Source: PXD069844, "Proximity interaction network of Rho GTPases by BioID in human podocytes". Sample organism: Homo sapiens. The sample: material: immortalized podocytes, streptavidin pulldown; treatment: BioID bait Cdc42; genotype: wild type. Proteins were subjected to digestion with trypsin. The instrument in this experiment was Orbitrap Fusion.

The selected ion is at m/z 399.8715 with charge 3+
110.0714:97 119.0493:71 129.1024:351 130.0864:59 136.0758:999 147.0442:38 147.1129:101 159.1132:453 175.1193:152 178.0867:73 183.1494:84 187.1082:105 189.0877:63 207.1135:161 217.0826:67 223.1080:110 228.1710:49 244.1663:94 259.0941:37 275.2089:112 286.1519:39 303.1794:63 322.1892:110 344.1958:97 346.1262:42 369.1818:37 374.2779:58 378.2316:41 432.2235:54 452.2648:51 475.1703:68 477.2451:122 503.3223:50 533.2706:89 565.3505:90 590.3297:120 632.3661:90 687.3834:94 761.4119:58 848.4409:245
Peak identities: 147.11 (y(1)), 275.21 (y(2)), 374.28 (y(3)), 503.32 (y(4)), 632.37 (y(5)), 761.41 (y(6)), 848.44 (y(7)), 129.10 (y(1)-H2O), 130.09 (y(1)-NH3), 223.11 (a(2)), 346.13 (int(SEE)), 475.17 (int(SEEE)), 136.08 (imm(Y))
Ranked matches:
  YSVSEEEVKK | 99%
Formula: C52H84N12O20
Share of listed intensity explained: 48%
Bond coverage: 7 of 9
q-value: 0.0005
Residues whose order the peaks leave open: Y1-V3